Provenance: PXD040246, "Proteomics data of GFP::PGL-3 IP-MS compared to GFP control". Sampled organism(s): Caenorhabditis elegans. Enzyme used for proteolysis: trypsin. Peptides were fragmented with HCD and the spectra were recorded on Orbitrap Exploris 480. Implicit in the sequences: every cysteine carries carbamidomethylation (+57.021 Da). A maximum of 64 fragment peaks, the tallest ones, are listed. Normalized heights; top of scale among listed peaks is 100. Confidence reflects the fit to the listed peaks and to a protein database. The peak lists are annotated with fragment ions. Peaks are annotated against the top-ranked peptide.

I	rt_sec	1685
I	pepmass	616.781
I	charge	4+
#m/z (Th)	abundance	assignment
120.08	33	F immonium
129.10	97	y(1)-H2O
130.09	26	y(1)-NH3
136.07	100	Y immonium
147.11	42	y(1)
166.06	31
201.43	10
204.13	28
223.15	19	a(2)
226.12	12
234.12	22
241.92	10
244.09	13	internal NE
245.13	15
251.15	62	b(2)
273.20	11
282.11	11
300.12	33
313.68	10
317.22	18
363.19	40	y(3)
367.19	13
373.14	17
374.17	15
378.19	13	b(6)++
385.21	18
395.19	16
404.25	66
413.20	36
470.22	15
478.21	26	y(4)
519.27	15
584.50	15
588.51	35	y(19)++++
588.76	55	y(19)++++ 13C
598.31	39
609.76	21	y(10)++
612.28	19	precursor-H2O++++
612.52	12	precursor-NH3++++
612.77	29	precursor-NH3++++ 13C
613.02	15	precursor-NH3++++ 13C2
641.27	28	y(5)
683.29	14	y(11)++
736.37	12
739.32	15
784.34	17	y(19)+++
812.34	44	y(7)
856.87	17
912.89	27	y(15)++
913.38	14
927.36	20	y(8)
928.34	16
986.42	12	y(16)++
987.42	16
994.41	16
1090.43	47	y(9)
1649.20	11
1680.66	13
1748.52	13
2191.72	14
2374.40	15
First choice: LHNKFDTNEFKYDGNYDTDK
Match confidence: secure
PTMs: none
Molecular formula: C109H154N28O38
Theoretical neutral mass: 2463.0979 Da
Matched intensity: 57%
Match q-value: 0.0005
Protein: Protein disulfide-isomerase (pdi-3, G5ED07)
Location: 204-223
Protein's organism: Caenorhabditis elegans
Neutral mass: 2463.095 Da